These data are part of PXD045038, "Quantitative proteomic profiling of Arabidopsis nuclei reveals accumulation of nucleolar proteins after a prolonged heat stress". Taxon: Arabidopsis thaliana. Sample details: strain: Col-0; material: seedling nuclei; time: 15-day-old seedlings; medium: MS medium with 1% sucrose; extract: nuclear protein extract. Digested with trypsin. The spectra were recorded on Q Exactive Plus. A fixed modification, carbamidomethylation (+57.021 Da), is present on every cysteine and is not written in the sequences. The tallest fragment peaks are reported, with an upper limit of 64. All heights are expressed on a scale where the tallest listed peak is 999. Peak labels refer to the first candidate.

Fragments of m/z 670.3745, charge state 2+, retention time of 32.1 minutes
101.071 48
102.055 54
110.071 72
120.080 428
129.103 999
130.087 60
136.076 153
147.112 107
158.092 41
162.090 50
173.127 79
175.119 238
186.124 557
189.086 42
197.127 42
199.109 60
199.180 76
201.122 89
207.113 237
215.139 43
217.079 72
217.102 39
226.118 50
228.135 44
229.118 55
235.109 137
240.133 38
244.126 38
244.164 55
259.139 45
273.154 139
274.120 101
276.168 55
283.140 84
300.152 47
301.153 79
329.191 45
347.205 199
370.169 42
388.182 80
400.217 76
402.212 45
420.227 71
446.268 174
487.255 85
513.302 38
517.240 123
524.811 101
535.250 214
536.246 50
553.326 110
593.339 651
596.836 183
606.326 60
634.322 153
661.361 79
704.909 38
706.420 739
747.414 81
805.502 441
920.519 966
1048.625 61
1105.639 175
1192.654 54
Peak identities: 120.080 immonium F, 158.092 y1-17, 175.119 y1, 186.124 int GK, 207.113 a2, 235.109 b2, 259.139 y2-17, 273.154 int SGK, 274.120 b3-18, 276.168 y2, 301.153 int GKD, 329.191 y3-18, 347.205 y3, 388.182 int SGKD, 400.217 int GKDV, 402.212 b4-18, 420.227 b4, 446.268 y4, 517.240 b5-18, 524.811 y9^2, 535.250 b5, 553.326 y10^2, 593.339 y5, 596.836 y11^2, 606.326 a6, 634.322 b6, 661.361 prec-18^2, 706.420 y6, 747.414 b7, 805.502 y7, 920.519 y8, 1048.625 y9, 1105.639 y10, 1192.654 y11
Suggested sequence: FSGKDVIFVATR - 99%
PTMs: none
Molecular formula: C62H98N16O17
Organism: Arabidopsis thaliana
Stretches of unproven order: none